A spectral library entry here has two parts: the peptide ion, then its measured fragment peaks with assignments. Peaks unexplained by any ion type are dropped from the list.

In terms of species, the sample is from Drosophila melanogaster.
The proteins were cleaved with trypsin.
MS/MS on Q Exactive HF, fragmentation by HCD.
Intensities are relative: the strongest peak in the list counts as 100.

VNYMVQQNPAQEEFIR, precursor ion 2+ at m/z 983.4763
136.076 <11%> <Imm-Y>,
175.119 <14%> <y1>,
214.119 <59%> <b2>,
278.111 <8%> <int NY>,
295.113 <7%> <int YM>,
359.171 <6%> <b3-H2O>,
377.181 <63%> <b3>,
409.150 <7%> <int NYM>,
435.268 <8%> <y3>,
508.220 <10%> <b4>,
693.362 <12%> <y5>,
892.467 <7%> <y7>,
989.510 <100%> <y8>,
1103.559 <57%> <y9>,
1214.564 <7%> <y10-NH3>,
1231.605 <47%> <y10>,
1342.642 <24%> <y11-NH3>,
1359.656 <47%> <y11>,
1458.724 <39%> <y12>,
1589.774 <21%> <y13>
Probability correct: 0.99

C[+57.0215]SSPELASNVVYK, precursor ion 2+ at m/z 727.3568
102.056 <7%> <Imm-E>,
129.103 <17%> <y1-H2O>,
130.086 <12%> <y1-NH3>,
133.043 <23%> <a1>,
136.076 <33%> <Imm-Y>,
147.113 <24%> <y1>,
157.097 <6%> <int SP-CO>,
185.092 <11%> <int SP>,
199.107 <14%> <int PE-CO>,
215.139 <4%> <int EL-CO>,
220.075 <40%> <a2>,
227.104 <29%> <int PE>,
230.059 <30%> <b2-H2O>,
243.134 <11%> <int EL>,
248.070 <60%> <b2>,
292.166 <4%> <y2-H2O>,
296.123 <14%> <int SPE-H2O>,
301.150 <4%> <int SNV>,
310.177 <42%> <y2>,
314.134 <15%> <int SPE>,
317.092 <59%> <b3-H2O>,
335.103 <60%> <b3>,
340.186 <17%> <int PEL>,
372.188 <6%> <int ASNV>,
400.217 <4%> <int SNVV>,
409.245 <14%> <y3>,
498.253 <5%> <int PELAS>,
508.315 <3%> <y4>,
551.305 <4%> <y10-H2O++>,
560.306 <25%> <y10++>,
594.821 <6%> <y11-H2O++>,
605.326 <19%> <y5-NH3>,
622.354 <6%> <y5>,
709.391 <36%> <y6>,
780.427 <54%> <y7>,
893.512 <52%> <y8>,
1119.607 <100%> <y10>,
1206.647 <25%> <y11>
Probability correct: 0.99

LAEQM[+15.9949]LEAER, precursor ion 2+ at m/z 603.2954
84.045 <15%> <Imm-E-H2O>,
86.097 <100%> <Imm-L/I>,
101.071 <10%> <Imm-Q>,
102.055 <17%> <Imm-E>,
157.134 <75%> <a2>,
158.093 <3%> <y1-NH3>,
173.093 <13%> <int AE-CO>,
175.119 <47%> <y1>,
185.129 <70%> <b2>,
201.087 <15%> <int AE>,
233.131 <7%> <int M[+15.9949]L-CO>,
240.098 <21%> <int EQ-H2O>,
243.135 <3%> <int LE>,
258.108 <10%> <int EQ>,
261.125 <3%> <int M[+15.9949]L>,
276.103 <3%> <int QM[+15.9949]>,
286.177 <2%> <a3>,
304.161 <14%> <y2>,
314.171 <11%> <b3>,
329.146 <7%> <int AEQ>,
358.172 <2%> <y3-NH3>,
372.160 <3%> <int M[+15.9949]LE-H2O>,
375.199 <55%> <y3>,
390.170 <2%> <int M[+15.9949]LE>,
437.710 <21%> <y7-H2O++>,
442.230 <2%> <b4>,
446.711 <8%> <y7++>,
476.182 <4%> <int AEQM[+15.9949]>,
486.234 <7%> <y4-H2O>,
504.241 <57%> <y4>,
571.300 <5%> <p-CH4SO++>,
589.270 <2%> <b5>,
617.326 <64%> <y5>,
700.365 <34%> <y6-CH4SO>,
764.362 <41%> <y6>,
828.423 <28%> <y7-CH4SO>,
875.394 <8%> <y7-NH3>,
892.419 <30%> <y7>,
957.464 <33%> <y8-CH4SO>,
1003.449 <7%> <y8-H2O>,
1021.460 <25%> <y8>,
1028.501 <14%> <y9-CH4SO>,
1092.497 <14%> <y9>
Probability correct: 0.99

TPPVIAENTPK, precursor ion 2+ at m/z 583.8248
84.045 <49%> <Imm-E-H2O>,
84.082 <25%> <Imm-K-NH3>,
86.097 <58%> <Imm-L/I>,
102.056 <30%> <Imm-E>,
129.103 <34%> <y1-H2O>,
130.087 <12%> <y1-NH3>,
147.113 <39%> <y1>,
171.113 <100%> <a2>,
181.098 <7%> <b2-H2O>,
199.109 <40%> <b2>,
244.166 <23%> <y2>,
345.215 <6%> <y3>,
533.303 <51%> <y10++>,
575.302 <40%> <p-NH3++>,
641.331 <6%> <y6-H2O>,
659.333 <11%> <y6>,
772.415 <27%> <y7>,
871.478 <10%> <y8>,
968.551 <81%> <y9>
Probability correct: 0.99

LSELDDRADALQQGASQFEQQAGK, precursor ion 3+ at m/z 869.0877
183.113 <9%> <b2-H2O>,
187.107 <10%> <y2-NH3>,
201.123 <11%> <b2>,
204.135 <30%> <y2>,
216.098 <8%> <int SQ>,
257.124 <14%> <int QQ>,
275.171 <33%> <y3>,
312.157 <9%> <b3-H2O>,
330.164 <8%> <b3>,
370.208 <7%> <int LQQ>,
403.229 <7%> <y4>,
514.260 <12%> <y5-NH3>,
531.287 <15%> <y5>,
543.757 <8%> <b10++>,
643.298 <7%> <y6-NH3>,
660.335 <32%> <y6>,
756.863 <13%> <b14++>,
807.393 <57%> <y7>,
863.410 <8%> <p-NH3+++>,
918.440 <10%> <y8-NH3>,
935.452 <13%> <y8>,
1015.468 <33%> <b9>,
1022.491 <100%> <y9>,
1068.500 <11%> <b10-H2O>,
1082.007 <10%> <y20++>,
1086.494 <54%> <b10>,
1093.529 <23%> <y10>,
1138.554 <9%> <y21++>,
1150.539 <70%> <y11>,
1171.587 <12%> <a11>,
1199.592 <69%> <b11>,
1246.596 <11%> <y23++>,
1261.587 <31%> <y12-NH3>,
1278.602 <27%> <y12>,
1327.650 <50%> <b12>,
1455.686 <15%> <b13>
Probability correct: 0.99